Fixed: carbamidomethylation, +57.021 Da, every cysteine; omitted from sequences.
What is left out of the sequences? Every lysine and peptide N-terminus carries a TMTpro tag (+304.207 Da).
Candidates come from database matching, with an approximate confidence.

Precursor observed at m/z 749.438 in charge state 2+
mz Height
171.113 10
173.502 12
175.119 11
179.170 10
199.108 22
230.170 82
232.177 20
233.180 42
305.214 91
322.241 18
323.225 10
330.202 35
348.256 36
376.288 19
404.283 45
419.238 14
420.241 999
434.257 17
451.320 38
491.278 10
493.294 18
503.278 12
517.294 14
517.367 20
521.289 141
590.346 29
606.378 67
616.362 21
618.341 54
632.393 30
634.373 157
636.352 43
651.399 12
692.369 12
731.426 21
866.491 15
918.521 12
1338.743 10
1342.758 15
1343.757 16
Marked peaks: 451.320 is y(1) | 651.399 is y(3) | 866.491 is y(5) | 404.283 is b(1) | 517.367 is b(2) | 632.393 is b(3) | 918.521 is b(6) | 634.373 is y(3)-17 | 376.288 is a(1) | 305.214 is cleaved tag
Ranked matches: {"VIDSQAEK": 0.90}
Mods: only the fixed ones
Chemical formula: C53[13C]14H114N12[15N]4O21
Explained intensity: 19%

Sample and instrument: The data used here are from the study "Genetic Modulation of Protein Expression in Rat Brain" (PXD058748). Taxon: Rattus norvegicus. Sample conditions: material: whole brain. The digestion used trypsin. Fragment spectra were generated by HCD and measured on Orbitrap Fusion.